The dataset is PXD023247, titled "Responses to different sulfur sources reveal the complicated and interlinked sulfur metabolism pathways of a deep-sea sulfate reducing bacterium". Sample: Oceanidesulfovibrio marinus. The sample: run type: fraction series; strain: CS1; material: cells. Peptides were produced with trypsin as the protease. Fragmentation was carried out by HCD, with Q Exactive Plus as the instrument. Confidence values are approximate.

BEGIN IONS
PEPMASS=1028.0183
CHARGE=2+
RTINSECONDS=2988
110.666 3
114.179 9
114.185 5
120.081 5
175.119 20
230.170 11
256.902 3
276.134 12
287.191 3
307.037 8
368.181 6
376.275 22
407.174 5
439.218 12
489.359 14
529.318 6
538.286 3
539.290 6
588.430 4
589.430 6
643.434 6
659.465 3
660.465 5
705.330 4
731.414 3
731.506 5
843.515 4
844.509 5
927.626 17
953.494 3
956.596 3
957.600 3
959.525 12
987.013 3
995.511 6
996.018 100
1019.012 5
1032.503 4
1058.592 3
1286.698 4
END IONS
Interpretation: (tmt)-GLETTLDVVEGM(ox)QFDR
Confidence: firm
Calculated mass: 2054.0193 Da | Bond coverage: 7 of 15 | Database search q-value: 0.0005 | Organism: Oceanidesulfovibrio marinus
What each peak is:
| m/z | ion |
|---|---|
| 120.081 | immonium F |
| 175.119 | y1 |
| 230.170 | whole tag |
| 287.191 | b1 |
| 529.318 | b3 |
| 705.330 | y6-CH4SO |
| 731.414 | b5 |
| 959.525 | b7 |
| 996.018 | parent-CH4SO++ |
| 1019.012 | parent-H2O++ |
| 1032.503 | y9-CH4SO |
| 1058.592 | b8 |
| 1286.698 | b10 |